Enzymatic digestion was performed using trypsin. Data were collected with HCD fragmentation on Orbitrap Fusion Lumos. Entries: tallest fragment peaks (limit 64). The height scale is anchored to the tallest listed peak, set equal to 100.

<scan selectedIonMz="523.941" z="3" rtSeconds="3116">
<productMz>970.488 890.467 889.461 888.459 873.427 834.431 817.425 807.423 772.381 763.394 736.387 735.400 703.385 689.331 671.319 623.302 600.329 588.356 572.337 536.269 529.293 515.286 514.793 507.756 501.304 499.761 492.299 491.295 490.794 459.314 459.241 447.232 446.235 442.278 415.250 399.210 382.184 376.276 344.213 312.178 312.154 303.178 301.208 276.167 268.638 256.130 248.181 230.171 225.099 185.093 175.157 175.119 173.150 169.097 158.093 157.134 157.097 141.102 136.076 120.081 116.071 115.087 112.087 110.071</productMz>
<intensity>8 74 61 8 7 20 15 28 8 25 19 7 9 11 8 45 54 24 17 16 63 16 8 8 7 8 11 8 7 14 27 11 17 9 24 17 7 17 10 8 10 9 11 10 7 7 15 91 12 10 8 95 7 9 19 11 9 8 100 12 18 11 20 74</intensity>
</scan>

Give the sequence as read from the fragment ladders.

Precursor m/z = 523.941, charge = 3+, neutral mass = 1568.801 Da.

In the y series, reading runs from the C-terminus and begins at water plus a proton (19.018):
y1 175.119: +156.101 = R
y2 312.178: +137.059 = H
y3 399.210: +87.032 = S
y4 536.269: +137.059 = H
y5 623.302: +87.033 = S
y6 736.387: +113.085 = L/I
y7 807.423: +71.036 = A
y8 970.488: +163.065 = Y
Step from the last y ion to MH+: 599.32 = a gap, not read here

b fragments, read from the N-terminus, starting with one proton (1.007):
b1 301.208: +300.201 = A with the terminal +229.16
b2 415.250: +114.042 = N
b3 529.293: +114.043 = N
b4 600.329: +71.036 = A
b5 763.394: +163.065 = Y
b6 834.431: +71.037 = A

This spectrum was matched to [TMT6plex]-ANNAYAISHSHR, which has a computed mass of 1568.801 Da. Telling L from I takes more than these masses.

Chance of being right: 99%
Annotation: 136.076 (imm. Y); 175.119 (y1); 230.171 (whole tag); 110.071 (imm. H); 529.293 (b3); 600.329 (b4); 623.302 (y5); 807.423 (y7); 763.394 (b5); 415.250 (b2); 834.431 (b6); 112.087 (imm. R-NH3); 736.387 (y6); 158.093 (y1-NH3); 399.210 (y3); 572.337 (a4); 536.269 (y4); 225.099 (internal SH); 301.208 (b1); 312.154 (y5++); 970.488 (y8); 312.178 (y2); 268.638 (y4++); 382.184 (y3-NH3); 735.400 (a5)